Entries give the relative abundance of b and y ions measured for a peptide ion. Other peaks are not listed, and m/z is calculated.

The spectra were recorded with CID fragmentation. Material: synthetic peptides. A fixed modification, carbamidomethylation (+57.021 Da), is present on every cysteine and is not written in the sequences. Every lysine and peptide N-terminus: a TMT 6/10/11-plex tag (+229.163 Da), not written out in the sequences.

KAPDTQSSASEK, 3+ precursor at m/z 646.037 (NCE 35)
294.218	4	b1²⁺
329.736	7	b2²⁺
375.713	2	y5²⁺
376.276	14	y1
378.263	1	b3²⁺
435.776	100	b4²⁺
486.300	8	b5²⁺
505.318	10	y2
550.329	22	b6²⁺
587.428	5	b1
591.296	3	y9²⁺
592.350	29	y3
593.845	13	b7²⁺
637.361	54	b8²⁺
639.822	31	y10²⁺
658.465	8	b2
663.387	22	y4
672.880	16	b9²⁺
675.341	3	y11²⁺
716.396	7	b10²⁺
750.419	9	y5
755.518	2	b3
780.917	11	b11²⁺
837.452	17	y6
870.545	5	b4
965.510	3	y7
971.593	3	b5
1066.558	27	y8
1099.651	2	b6
1278.637	2	y10
1349.675	1	y11

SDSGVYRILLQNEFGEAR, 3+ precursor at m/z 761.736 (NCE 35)
246.156	14	y2
317.202	2	b1
432.229	20	b2
475.720	1	y8²⁺
497.761	9	b7²⁺
519.261	1	b3
532.262	2	y9²⁺
554.303	3	b8²⁺
576.283	4	b4
579.289	14	y5
610.845	4	b9²⁺
645.346	1	y11²⁺
667.388	8	b10²⁺
675.351	10	b5
708.331	8	y6
723.397	2	y12²⁺
731.417	11	b11²⁺
788.438	9	b12²⁺
822.374	6	y7
852.960	35	b13²⁺
854.462	9	y14²⁺
882.973	3	y15²⁺
926.494	57	b14²⁺
950.433	6	y8
955.004	11	b15²⁺
984.003	3	y17²⁺
1019.526	100	b16²⁺
1055.044	16	b17²⁺
1063.517	28	y9
1176.601	4	y10
1220.684	1	b9
1289.685	3	y11
1333.768	2	b10

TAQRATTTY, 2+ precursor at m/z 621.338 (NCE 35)
182.081	5	y1
283.129	21	y2
331.218	16	b1
343.711	25	b4²⁺
356.685	5	y6²⁺
379.230	7	b5²⁺
384.177	4	y3
402.255	16	b2
420.714	5	y7²⁺
429.753	9	b6²⁺
456.233	2	y8²⁺
480.277	25	b7²⁺
485.224	5	y4
530.314	28	b3
530.801	100	b8²⁺
556.261	4	y5
686.415	7	b4
712.362	11	y6
757.452	4	b5
840.421	12	y7
858.500	7	b6
911.458	33	y8
959.547	5	b7
1060.595	4	b8

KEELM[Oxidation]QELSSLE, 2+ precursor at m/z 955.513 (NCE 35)
548.293	3	y5
587.428	6	b1
617.349	13	b6²⁺
681.871	72	b7²⁺
716.471	13	b2
738.413	100	b8²⁺
781.929	78	b9²⁺
805.394	3	y7
825.445	54	b10²⁺
845.513	19	b3
881.987	31	b11²⁺
958.597	4	b4
1105.633	9	b5
1233.691	6	b6
1362.734	10	b7
1475.818	6	b8
1562.850	3	b9

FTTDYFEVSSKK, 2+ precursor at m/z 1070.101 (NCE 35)
376.276	14	y1
377.239	10	b1
478.286	8	b2
568.358	4	y6²⁺
579.334	5	b3
641.892	4	y7²⁺
694.361	100	b4
723.424	68	y8²⁺
733.534	13	y2
780.937	3	y9²⁺
820.566	17	y3
831.461	6	y10²⁺
857.424	21	b5
881.985	2	y11²⁺
882.466	24	b11²⁺
907.598	46	y4
1004.493	26	b6
1006.666	84	y5
1133.535	42	b7
1135.709	26	y6
1232.604	26	b8
1282.777	22	y7
1319.636	8	b9
1406.668	2	b10
1445.840	98	y8
1560.867	10	y9
1661.915	15	y10
1762.963	16	y11
1763.926	20	b11

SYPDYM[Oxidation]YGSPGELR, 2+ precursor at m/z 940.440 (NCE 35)
288.203	9	y2
317.202	8	b1
474.267	5	y4
480.266	29	b2
513.240	4	y9²⁺
571.320	13	y5
594.771	2	y10²⁺
652.285	1	y11²⁺
658.352	4	y6
692.345	100	b4
700.811	3	y12²⁺
715.373	9	y7
782.343	5	y13²⁺
855.409	8	b5
878.437	10	y8
1002.444	4	b6
1025.472	3	y9
1165.507	5	b7
1188.535	65	y10
1222.529	5	b8
1303.562	2	y11
1309.561	13	b9
1400.615	32	y12
1406.614	4	b10
1463.635	2	b11
1563.678	6	y13
1592.678	15	b12
1705.762	7	b13

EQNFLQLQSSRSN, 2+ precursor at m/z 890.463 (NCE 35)
359.213	43	b1
376.194	10	y3
460.233	4	y8²⁺
463.226	14	y4
487.271	30	b2
516.775	3	y9²⁺
550.258	33	y5
590.309	4	y10²⁺
601.314	49	b3
647.331	3	y11²⁺
678.317	35	y6
711.360	9	y12²⁺
748.383	78	b4
780.920	7	b11²⁺
791.401	74	y7
824.436	14	b12²⁺
861.467	87	b5
919.459	42	y8
989.525	100	b6
1032.543	49	y9
1102.609	58	b7
1179.612	36	y10
1230.668	45	b8
1293.655	29	y11
1317.700	13	b9
1404.732	28	b10
1421.713	32	y12
1560.833	1	b11

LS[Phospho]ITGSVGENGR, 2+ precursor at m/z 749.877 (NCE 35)
343.254	20	b1
346.183	19	y3
359.678	1	y7²⁺
475.226	3	y4
510.253	8	b2
532.247	14	y5
578.753	2	y11²⁺
623.337	7	b3
631.316	12	y6
718.348	100	y7
724.384	12	b4
775.369	26	y8
781.406	4	b5
868.438	3	b6
876.417	48	y9
967.506	1	b7
989.501	56	y10
1024.528	3	b8
1153.570	13	b9
1156.499	6	y11
1267.613	3	b10
1324.635	5	b11

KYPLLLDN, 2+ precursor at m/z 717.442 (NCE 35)
248.088	3	y2
361.172	3	y3
480.818	21	b4²⁺
537.360	24	b5²⁺
587.428	18	b1
593.902	6	b6²⁺
651.415	100	b7²⁺
684.393	35	y6
750.491	13	b2
847.456	7	y7
960.628	7	b4
1073.712	4	b5
1186.796	2	b6

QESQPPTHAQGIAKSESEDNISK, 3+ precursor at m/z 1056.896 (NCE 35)
358.229	6	b1
376.276	9	y1
463.308	6	y2
487.271	12	b2
567.791	6	b8²⁺
574.303	12	b3
576.392	6	y3
603.309	6	b9²⁺
667.339	19	b10²⁺
690.435	31	y4
695.849	6	b11²⁺
702.362	47	b4
752.391	6	b12²⁺
787.910	12	b13²⁺
797.938	12	y10²⁺
799.415	9	b5
805.462	12	y5
833.457	6	y11²⁺
889.999	6	y12²⁺
896.468	3	b6
918.509	3	y13²⁺
934.504	9	y6
966.539	25	b14²⁺
982.539	16	y14²⁺
997.515	9	b7
1010.055	12	b15²⁺
1018.057	31	y15²⁺
1021.536	22	y7
1074.576	6	b16²⁺
1086.587	9	y16²⁺
1118.092	3	b17²⁺
1134.574	6	b8
1137.110	9	y17²⁺
1150.579	6	y8
1185.637	9	y18²⁺
1205.611	3	b9
1234.163	100	y19²⁺
1237.611	9	y9
1240.127	50	b19²⁺
1297.148	6	b20²⁺
1298.193	3	y20²⁺
1333.670	6	b10
1341.709	9	y21²⁺
1353.690	6	b21²⁺
1406.230	9	y22²⁺
1503.775	3	b12
1594.869	3	y10
1665.906	6	y11

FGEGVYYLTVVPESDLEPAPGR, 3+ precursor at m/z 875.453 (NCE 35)
329.193	11	y3
377.239	9	b1
400.230	2	y4
471.238	2	y9²⁺
497.283	64	y5
535.759	2	y10²⁺
563.303	5	b3
584.286	39	y11²⁺
620.324	5	b4
626.326	20	y6
633.820	20	y12²⁺
683.354	5	y13²⁺
719.393	23	b5
733.878	43	y14²⁺
739.410	7	y7
790.420	66	y15²⁺
854.437	82	y8
882.456	16	b6
941.469	9	y9
953.483	5	y17²⁺
1003.017	2	y18²⁺
1031.528	5	y19²⁺
1045.519	14	b7
1070.511	5	y10
1096.050	2	y20²⁺
1124.560	7	y21²⁺
1158.603	11	b8
1167.564	100	y11
1259.651	5	b9
1266.632	23	y12
1358.719	43	b10
1457.788	41	b11

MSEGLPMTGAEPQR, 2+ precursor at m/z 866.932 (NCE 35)
361.211	20	b1
400.230	29	y3
448.243	10	b2
529.273	2	y4
550.282	2	y10²⁺
577.285	23	b3
578.793	1	y11²⁺
600.310	3	y5
634.307	37	b4
643.314	2	y12²⁺
657.331	10	y6
686.830	1	y13²⁺
747.391	76	b5
758.379	17	y7
844.444	25	b6
889.420	4	y8
975.484	10	b7
986.472	100	y9
1076.532	5	b8
1099.556	5	y10
1133.553	2	b9
1156.578	34	y11
1204.590	9	b10
1285.620	9	y12
1333.633	46	b11
1372.653	30	y13
1558.744	6	b13